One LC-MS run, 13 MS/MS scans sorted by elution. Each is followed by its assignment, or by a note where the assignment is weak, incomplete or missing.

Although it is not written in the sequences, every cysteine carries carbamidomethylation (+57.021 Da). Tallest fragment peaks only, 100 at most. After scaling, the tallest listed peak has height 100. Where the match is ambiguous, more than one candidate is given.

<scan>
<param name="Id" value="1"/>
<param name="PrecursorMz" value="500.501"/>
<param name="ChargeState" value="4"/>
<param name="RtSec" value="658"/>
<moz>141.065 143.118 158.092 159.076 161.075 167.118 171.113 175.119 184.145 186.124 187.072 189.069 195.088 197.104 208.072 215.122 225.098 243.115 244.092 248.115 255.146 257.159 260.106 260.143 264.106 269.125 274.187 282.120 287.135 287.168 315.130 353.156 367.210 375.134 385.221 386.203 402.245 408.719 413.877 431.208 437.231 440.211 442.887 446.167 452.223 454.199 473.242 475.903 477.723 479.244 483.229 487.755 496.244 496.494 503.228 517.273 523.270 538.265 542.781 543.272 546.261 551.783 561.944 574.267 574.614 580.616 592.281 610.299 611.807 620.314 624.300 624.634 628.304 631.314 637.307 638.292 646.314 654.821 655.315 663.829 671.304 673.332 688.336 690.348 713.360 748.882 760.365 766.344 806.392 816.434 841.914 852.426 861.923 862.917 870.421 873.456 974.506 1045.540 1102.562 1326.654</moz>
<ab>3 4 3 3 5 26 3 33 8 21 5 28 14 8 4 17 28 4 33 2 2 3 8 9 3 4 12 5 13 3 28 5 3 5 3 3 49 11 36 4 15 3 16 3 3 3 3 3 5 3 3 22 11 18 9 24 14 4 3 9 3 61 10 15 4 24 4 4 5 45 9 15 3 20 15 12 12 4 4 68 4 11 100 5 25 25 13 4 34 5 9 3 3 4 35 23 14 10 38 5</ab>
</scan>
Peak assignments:
  175.12 y1
  274.19 y2
  402.25 y3
  517.27 y4
  631.31 y5
  688.34 y6
  816.43 y7
  408.72 y7(2+)
  873.46 y8
  437.23 y8(2+)
  974.51 y9
  487.76 y9(2+)
  1045.54 y10
  523.27 y10(2+)
  1102.56 y11
  551.78 y11(2+)
  620.31 y12(2+)
  413.88 y12(3+)
  1326.65 y13
  663.83 y13(2+)
  442.89 y13(3+)
  713.36 y14(2+)
  475.90 y14(3+)
  748.88 y15(2+)
  806.39 y16(2+)
  841.91 y17(2+)
  870.42 y18(2+)
  580.62 y18(3+)
  624.30 y19(3+)
  260.14 b2
  503.23 b5
  574.27 b6
  673.33 b7
  760.37 b8
  477.72 b10(2+)
  592.28 b13(2+)
  158.09 y1-NH3
  257.16 y2-NH3
  385.22 y3-NH3
  671.30 y6-NH3
  479.24 y9-NH3(2+)
  542.78 y11-H2O(2+)
  543.27 y11-NH3(2+)
  611.81 y12-NH3(2+)
  654.82 y13-H2O(2+)
  861.92 y18-NH3(2+)
  243.12 b2-NH3
  655.32 b7-H2O
  440.21 b9-H2O(2+)
  496.24 p-NH3(4+)
  141.07 internal-TG-H2O
  143.12 internal-AV-CO
  159.08 internal-TG
  161.08 internal-MG-CO
  171.11 internal-AV
  186.12 internal-GK
  187.07 internal-AD
  189.07 internal-MG
  195.09 internal-HG
  197.10 internal-SH-CO
  225.10 internal-SH
  244.09 internal-DQ
  260.11 internal-MGA
  282.12 internal-SHG
  287.14 internal-GATG
  315.13 internal-GADA
  353.16 internal-SHGA
  375.13 internal-MGAD
  496.49 p-NH3(4+) iso1
  624.63 y19(3+) iso1
Assignment: KMGADAVSHGATGKGNDQVR (secure, 99%)
Molecular formula: C80H135N29O29S
Backbone bonds with an ion: 19 of 19
Residues the ladder does not order: none

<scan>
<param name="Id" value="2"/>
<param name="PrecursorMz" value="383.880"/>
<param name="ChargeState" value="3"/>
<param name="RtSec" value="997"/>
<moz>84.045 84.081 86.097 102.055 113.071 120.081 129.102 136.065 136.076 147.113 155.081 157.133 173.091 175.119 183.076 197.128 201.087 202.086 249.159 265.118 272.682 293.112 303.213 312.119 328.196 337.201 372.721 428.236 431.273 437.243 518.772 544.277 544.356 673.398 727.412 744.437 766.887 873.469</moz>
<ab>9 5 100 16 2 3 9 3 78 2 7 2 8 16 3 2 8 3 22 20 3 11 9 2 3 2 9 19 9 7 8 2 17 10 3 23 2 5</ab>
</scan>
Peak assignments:
  175.12 y1
  303.21 y2
  431.27 y3
  544.36 y4
  272.68 y4(2+)
  673.40 y5
  337.20 y5(2+)
  744.44 y6
  372.72 y6(2+)
  437.24 y7(2+)
  518.77 y8(2+)
  328.20 y5-H2O(2+)
  727.41 y6-NH3
  428.24 y7-H2O(2+)
  249.16 a2
  173.09 internal-EA-CO
  183.08 internal-EA-H2O
  201.09 internal-EA
  265.12 internal-YE-CO
  293.11 internal-YE
  84.05 immonium E-H2O
  84.08 immonium K-NH3
  86.10 immonium L/I
  102.06 immonium E
  136.08 immonium Y
Assignment: LYEAELQKR (secure, 99%)
Molecular formula: C51H84N14O16
Backbone bonds with an ion: 8 of 8
Residues the ladder does not order: none

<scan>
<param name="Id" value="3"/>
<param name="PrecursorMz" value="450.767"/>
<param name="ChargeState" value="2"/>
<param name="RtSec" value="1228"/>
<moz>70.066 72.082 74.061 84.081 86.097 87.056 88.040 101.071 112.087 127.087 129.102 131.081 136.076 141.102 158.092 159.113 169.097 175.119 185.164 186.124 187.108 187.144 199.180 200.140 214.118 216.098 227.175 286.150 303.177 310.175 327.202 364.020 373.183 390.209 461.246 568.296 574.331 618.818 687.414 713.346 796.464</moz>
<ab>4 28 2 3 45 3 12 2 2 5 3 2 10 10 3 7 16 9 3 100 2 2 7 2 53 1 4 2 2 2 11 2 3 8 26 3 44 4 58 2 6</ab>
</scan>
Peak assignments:
  175.12 y1
  303.18 y3
  390.21 y4
  461.25 y5
  574.33 y6
  687.41 y7
  214.12 b2
  327.20 b3
  158.09 y1-NH3
  286.15 y3-NH3
  373.18 y4-NH3
  310.18 b3-NH3
  87.06 a1
  186.12 a2
  199.18 internal-IL-CO
  216.10 internal-ASG
  227.18 internal-IL
  72.08 immonium V
  86.10 immonium L/I
  112.09 immonium R-NH3
Assignment: NVILASGAR (secure, 99%)
Molecular formula: C38H69N13O12
Backbone bonds with an ion: 6 of 8
Residues the ladder does not order: N1-V2, G7-A8

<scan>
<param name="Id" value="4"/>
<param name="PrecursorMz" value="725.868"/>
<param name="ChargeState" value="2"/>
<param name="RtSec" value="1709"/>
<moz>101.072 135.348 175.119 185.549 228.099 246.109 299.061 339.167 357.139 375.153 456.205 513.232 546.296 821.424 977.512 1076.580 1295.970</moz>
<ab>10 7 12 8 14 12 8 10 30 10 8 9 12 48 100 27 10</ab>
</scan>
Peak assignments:
  175.12 y1
  546.30 y5
  821.42 y7
  977.51 y9
  1076.58 y10
  246.11 b3
  375.15 b4
  228.10 b3-H2O
  357.14 b4-H2O
  456.21 b5-H2O
  513.23 b6-H2O
  101.07 immonium Q
Assignment: SGTEVGVQFAATQR (probable, 90%)
Molecular formula: C61H99N19O22
Backbone bonds with an ion: 6 of 13
Residues the ladder does not order: S1-T3, G6-V7, Q8-F9, A10-Q13

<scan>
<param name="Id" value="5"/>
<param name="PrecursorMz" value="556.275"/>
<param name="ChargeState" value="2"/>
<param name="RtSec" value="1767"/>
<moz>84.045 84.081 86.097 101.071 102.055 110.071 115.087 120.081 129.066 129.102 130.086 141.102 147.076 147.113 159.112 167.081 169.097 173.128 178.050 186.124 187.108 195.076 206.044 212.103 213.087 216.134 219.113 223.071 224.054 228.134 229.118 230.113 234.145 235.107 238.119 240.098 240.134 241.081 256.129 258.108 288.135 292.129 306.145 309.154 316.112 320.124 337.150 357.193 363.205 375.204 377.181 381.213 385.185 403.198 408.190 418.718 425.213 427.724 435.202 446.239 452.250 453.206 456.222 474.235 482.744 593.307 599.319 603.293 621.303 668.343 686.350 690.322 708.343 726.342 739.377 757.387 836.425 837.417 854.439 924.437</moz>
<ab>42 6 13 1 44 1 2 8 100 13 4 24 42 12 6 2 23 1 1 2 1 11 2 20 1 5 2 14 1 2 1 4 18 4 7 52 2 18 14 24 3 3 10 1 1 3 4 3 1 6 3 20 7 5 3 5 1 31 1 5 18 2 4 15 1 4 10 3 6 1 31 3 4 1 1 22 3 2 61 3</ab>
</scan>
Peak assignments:
  147.11 y1
  234.15 y2
  381.21 y3
  452.25 y4
  599.32 y5
  686.35 y6
  757.39 y7
  854.44 y8
  427.72 y8(2+)
  258.11 b2
  129.10 y1-H2O
  130.09 y1-NH3
  216.13 y2-H2O
  363.21 y3-H2O
  668.34 y6-H2O
  739.38 y7-H2O
  836.43 y8-H2O
  837.42 y8-NH3
  418.72 y8-H2O(2+)
  482.74 y9-H2O(2+)
  240.10 b2-H2O
  241.08 b2-NH3
  337.15 b3-H2O
  408.19 b4-H2O
  102.06 a1
  230.11 a2
  141.10 internal-PA-CO
  169.10 internal-PA
  219.11 internal-FA
  235.11 internal-SF
  238.12 internal-PAS-H2O
  256.13 internal-PAS
  288.14 internal-ASF-H2O
  306.15 internal-ASF
  377.18 internal-ASFA
  403.20 internal-PASF
  474.24 internal-PASFA
  621.30 internal-PASFAF
  84.05 immonium E-H2O
  84.08 immonium K-NH3
  101.07 immonium Q
  120.08 immonium F
Assignment: EQPASFAFSK (secure, 99%)
Molecular formula: C51H74N12O16
Backbone bonds with an ion: 8 of 9
Residues the ladder does not order: E1-Q2

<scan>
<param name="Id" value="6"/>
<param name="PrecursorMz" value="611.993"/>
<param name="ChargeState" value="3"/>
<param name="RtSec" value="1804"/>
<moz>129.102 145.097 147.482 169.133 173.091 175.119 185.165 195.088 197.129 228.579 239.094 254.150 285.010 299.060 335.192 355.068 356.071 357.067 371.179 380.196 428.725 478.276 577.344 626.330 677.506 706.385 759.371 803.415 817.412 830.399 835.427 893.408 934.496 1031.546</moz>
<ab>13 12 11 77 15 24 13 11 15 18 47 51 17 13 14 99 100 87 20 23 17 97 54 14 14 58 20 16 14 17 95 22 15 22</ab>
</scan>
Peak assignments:
  175.12 y1
  478.28 y4
  577.34 y5
  706.39 y6
  835.43 y7
  934.50 y8
  1031.55 y9
  173.09 b2
  803.42 b8
  817.41 y7-H2O
  626.33 y11-H2O(2+)
  254.15 b3-H2O
  145.10 a2
  169.13 internal-PV-CO
  195.09 internal-HG
  197.13 internal-PV
Assignment: ATVVHGHTPVEEVFVGR (secure, 99%)
Molecular formula: C82H128N24O24
Backbone bonds with an ion: 8 of 16
Residues the ladder does not order: A1-T2, V3-T8, F14-G16

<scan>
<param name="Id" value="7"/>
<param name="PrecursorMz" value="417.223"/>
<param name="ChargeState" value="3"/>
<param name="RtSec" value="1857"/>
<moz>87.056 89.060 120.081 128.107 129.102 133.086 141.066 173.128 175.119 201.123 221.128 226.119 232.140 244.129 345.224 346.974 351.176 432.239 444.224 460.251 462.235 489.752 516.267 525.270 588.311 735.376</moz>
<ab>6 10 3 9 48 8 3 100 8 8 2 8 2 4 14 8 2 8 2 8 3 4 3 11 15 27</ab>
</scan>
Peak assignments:
  175.12 y1
  232.14 y2
  345.22 y3
  460.25 y4
  588.31 y5
  735.38 y6
  432.24 y7(2+)
  489.75 y8(2+)
  525.27 y9(2+)
  201.12 b2
  516.27 y9-H2O(2+)
  173.13 a2
  244.13 internal-DK
  462.24 internal-ADKF
  120.08 immonium F
Assignment: SIADKFQDLGR (secure, 99%)
Molecular formula: C54H88N16O18
Backbone bonds with an ion: 9 of 10
Residues the ladder does not order: S1-I2

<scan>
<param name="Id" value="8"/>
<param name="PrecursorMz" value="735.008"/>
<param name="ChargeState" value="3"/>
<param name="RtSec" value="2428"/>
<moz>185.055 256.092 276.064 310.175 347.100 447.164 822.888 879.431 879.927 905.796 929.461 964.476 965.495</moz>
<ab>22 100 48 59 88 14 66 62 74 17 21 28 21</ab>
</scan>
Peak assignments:
  310.18 y2
  822.89 y14(2+)
  879.43 y15(2+)
  964.48 y17(2+)
  276.06 b2
  347.10 b3
  879.93 y15(2+) iso1
Assignment: DCAVIAEMDGRVEFGKDYK (probable, 90%)
Molecular formula: C94H147N25O32S2
Backbone bonds with an ion: 5 of 18
Residues the ladder does not order: D1-C2, A6-D17, Y18-K19

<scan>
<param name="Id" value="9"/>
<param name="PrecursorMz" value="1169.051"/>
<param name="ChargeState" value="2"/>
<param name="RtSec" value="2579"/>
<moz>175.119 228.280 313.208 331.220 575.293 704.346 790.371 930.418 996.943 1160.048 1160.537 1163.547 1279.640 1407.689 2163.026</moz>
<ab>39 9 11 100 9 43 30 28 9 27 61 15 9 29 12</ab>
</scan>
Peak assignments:
  175.12 y1
  331.22 y2
  575.29 y4
  1279.64 y10
  1407.69 y11
  704.35 y11(2+)
  790.37 y13(2+)
  930.42 b10
  313.21 y2-H2O
  1163.55 y9-NH3
  1160.05 p-H2O(2+)
  1160.54 p-NH3(2+)
Assignment: SGLSGLNEGDQVAYELEEDRR (probable, 90%)
Molecular formula: C96H153N29O39
Backbone bonds with an ion: 6 of 20
Residues the ladder does not order: S1-E8, G9-D10, V12-E17, E18-D19

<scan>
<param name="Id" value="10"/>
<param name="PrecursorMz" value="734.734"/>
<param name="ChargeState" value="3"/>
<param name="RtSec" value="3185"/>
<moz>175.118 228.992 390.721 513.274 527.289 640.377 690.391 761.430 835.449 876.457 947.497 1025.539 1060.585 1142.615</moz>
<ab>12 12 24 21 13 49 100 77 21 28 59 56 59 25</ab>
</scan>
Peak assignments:
  175.12 y1
  690.39 y6
  761.43 y7
  876.46 y8
  947.50 y9
  1060.59 y10
  527.29 b5
  640.38 b6
  1142.62 b12
  390.72 b8-H2O(2+)
  1025.54 b11-H2O
  513.27 b11-H2O(2+)
Assignment: RADAIITGSGTVLADAPAFTVR (probable, 90%)
Molecular formula: C96H160N28O31
Backbone bonds with an ion: 8 of 21
Residues the ladder does not order: R1-I5, T7-V12, P17-V21

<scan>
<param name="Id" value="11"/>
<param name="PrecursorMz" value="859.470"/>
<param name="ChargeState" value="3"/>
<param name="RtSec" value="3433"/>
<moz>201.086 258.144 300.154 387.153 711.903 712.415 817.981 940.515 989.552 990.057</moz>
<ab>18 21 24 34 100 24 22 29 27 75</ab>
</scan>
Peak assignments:
  711.90 y13(2+)
  817.98 y15(2+)
  989.55 y18(2+)
  300.15 b3
  258.14 y2-NH3
  201.09 internal-AE
  387.15 internal-AEGE
Assignment: VAEGEIVEDLVPGRINGEPTLLQK (uncertain, 60%)

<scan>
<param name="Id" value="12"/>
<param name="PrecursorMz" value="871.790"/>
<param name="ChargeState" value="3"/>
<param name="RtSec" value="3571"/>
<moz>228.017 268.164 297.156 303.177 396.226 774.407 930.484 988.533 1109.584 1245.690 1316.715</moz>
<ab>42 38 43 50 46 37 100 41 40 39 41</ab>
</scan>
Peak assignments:
  303.18 y3
  774.41 y7
  988.53 y9
  1245.69 y12
  1316.72 y13
  1109.58 y22(2+)
  297.16 b4
  396.23 b5
  268.16 internal-PAV
Assignment: GAPAVVM(+15.99)LGGDEIAAGTVTIKDLDAGR (probable, 90%)
Molecular formula: C111H189N31O39S
Backbone bonds with an ion: 7 of 26
Residues the ladder does not order: G1-A4, V6-A14, G16-V18, T19-I20, K21-D24, A25-R27

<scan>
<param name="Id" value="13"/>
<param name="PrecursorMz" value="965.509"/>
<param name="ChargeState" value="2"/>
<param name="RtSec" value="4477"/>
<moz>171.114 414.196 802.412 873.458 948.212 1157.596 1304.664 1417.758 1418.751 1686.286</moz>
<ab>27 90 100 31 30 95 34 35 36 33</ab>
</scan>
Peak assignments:
  802.41 y7
  873.46 y8
  1157.60 y11
  1304.66 y12
  1417.76 y13
  414.20 b5
  171.11 internal-GL
  1418.75 y13 iso1
Assignment: DGGLAVLFGNLAPEGCIVK (probable, 90%)
Molecular formula: C86H140N22O26S
Backbone bonds with an ion: 6 of 18
Residues the ladder does not order: D1-A5, G9-L11, P13-K19

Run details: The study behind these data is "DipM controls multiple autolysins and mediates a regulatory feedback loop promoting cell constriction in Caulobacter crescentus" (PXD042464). The sample derives from Caulobacter vibrioides. The study maps protein interaction partners of the cell-division regulator DipM and its autolysin targets in Caulobacter crescentus by crosslinking co-immunoprecipitation and mass spectrometry. These runs belong to the SdpA-FLAG bait experiment, in which the FLAG-tagged lytic transglycosylase SdpA is compared with an untagged SdpA control strain. Sample conditions: strain: NA1000 derivative; material: cells; extract: anti-FLAG co-immunoprecipitation after formaldehyde crosslinking. Digested with trypsin. The instrument in this experiment was Q Exactive Plus; ions were fragmented by HCD.